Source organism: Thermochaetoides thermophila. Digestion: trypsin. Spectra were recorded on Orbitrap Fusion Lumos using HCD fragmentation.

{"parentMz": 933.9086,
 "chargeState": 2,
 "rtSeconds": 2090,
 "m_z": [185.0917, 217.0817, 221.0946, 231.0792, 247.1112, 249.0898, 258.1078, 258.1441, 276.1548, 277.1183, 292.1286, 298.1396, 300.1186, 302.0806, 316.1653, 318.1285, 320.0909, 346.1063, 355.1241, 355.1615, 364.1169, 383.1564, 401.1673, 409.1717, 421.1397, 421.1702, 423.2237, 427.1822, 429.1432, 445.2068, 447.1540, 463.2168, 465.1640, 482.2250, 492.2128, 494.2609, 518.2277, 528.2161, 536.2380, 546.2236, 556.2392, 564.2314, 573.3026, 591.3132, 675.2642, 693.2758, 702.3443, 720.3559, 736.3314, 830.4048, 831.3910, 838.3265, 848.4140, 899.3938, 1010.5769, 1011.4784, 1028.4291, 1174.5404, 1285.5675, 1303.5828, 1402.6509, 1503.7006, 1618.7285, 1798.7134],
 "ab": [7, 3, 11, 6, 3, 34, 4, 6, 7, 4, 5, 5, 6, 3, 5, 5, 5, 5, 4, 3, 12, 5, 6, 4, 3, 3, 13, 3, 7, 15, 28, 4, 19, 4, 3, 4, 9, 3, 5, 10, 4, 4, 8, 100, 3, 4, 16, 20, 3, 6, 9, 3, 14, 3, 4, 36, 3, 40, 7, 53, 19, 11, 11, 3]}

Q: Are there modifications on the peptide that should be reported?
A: Yes - oxidation on M1.

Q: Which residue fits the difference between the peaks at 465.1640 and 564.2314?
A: With a residue mass of 99.0684, valine (V) matches the gap of 99.0674.

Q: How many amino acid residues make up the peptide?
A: 15 residues in total.

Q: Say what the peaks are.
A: 276.15 (y2+ +EK); 423.22 (y3+ +F); 494.26 (y4+ +A); 591.31 (y5+ +P); 720.36 (y6+ +E); 848.41 (y7+ +Q); 1011.48 (y8+ +Y); 1174.54 (y9+ +Y); 1303.58 (y10+ +E); 1402.65 (y11+ +V); 1503.70 (y12+ +T); 1618.73 (y13+ +D); 249.09 (b2+ +M[Oxidation]T); 364.12 (b3+ +D); 465.16 (b4+ +T); 564.23 (b5+ +V); 693.28 (b6+ +E); 258.14 (y2-H2O+); 573.30 (y5-H2O+); 702.34 (y6-H2O+); 830.40 (y7-H2O+); 831.39 (y7-NH3+); 1285.57 (y10-H2O+); 185.09 (b2-CH4SO+); 231.08 (b2-H2O+); 300.12 (b3-CH4SO+); 346.11 (b3-H2O+); 401.17 (b4-CH4SO+); 447.15 (b4-H2O+); 546.22 (b5-H2O+); 675.26 (b6-H2O+); 838.33 (b7-H2O+); 221.09 (a2+); 536.24 (a5+); 217.08 (int TD); 258.11 (int QE); 277.12 (int FE); 292.13 (int YQ); 298.14 (int EPA); 316.17 (int PAF); 318.13 (int TDT); 355.16 (int QEP); 421.17 (int YQE); 445.21 (int EPAF); 518.23 (int YQEP)

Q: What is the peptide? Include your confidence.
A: M[Oxidation]TDTVEYYQEPAFEK
Reliability: 0.99

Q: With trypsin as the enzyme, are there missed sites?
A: Count: 0.

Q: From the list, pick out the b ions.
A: b2, b3, b4, b5 and b6.